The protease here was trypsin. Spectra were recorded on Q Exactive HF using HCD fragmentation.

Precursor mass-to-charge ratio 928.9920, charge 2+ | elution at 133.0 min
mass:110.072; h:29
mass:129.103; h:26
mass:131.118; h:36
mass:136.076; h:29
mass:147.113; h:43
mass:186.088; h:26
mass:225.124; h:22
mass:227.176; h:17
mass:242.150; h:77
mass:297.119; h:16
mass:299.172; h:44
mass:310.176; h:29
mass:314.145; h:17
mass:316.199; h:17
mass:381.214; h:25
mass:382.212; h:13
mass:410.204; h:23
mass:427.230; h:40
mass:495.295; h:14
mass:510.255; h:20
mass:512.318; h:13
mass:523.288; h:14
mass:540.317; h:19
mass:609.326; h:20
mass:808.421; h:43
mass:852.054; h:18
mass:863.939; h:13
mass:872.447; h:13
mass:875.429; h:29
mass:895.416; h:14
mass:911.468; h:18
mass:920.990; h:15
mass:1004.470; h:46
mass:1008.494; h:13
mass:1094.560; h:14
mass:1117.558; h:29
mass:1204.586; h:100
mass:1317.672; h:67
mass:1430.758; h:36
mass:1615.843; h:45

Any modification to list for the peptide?
No, none to report.

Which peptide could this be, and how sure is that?
* LQGQLLSIEHEVEAYK (confidence 0.99)

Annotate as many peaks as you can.
| m/z | ion |
|---|---|
| 110.072 | H immonium |
| 129.103 | y1-H2O |
| 136.076 | Y immonium |
| 147.113 | y1 |
| 186.088 | int. QG |
| 225.124 | b2-NH3 |
| 227.176 | int. LL |
| 242.150 | b2 |
| 299.172 | b3 |
| 310.176 | y2 |
| 314.145 | int. QGQ |
| 381.214 | y3 |
| 410.204 | b4-NH3 |
| 427.230 | b4 |
| 510.255 | y4 |
| 512.318 | a5 |
| 523.288 | b5-NH3 |
| 540.317 | b5 |
| 609.326 | y5 |
| 808.421 | y14++ |
| 863.939 | y15-NH3++ |
| 872.447 | y15++ |
| 875.429 | y7 |
| 1004.470 | y8 |
| 1117.558 | y9 |
| 1204.586 | y10 |
| 1317.672 | y11 |
| 1430.758 | y12 |
| 1615.843 | y14 |

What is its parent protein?
Dynamin-3 (DNM3, Q9UQ16), residues 300 to 315.

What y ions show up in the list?
y1, y2, y3, y4, y5, y7, y8, y9, y10, y11, y12, y14 and y15.

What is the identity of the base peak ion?
It is y10 at m/z 1204.586: the last 10 residues (SIEHEVEAYK), charge 1+.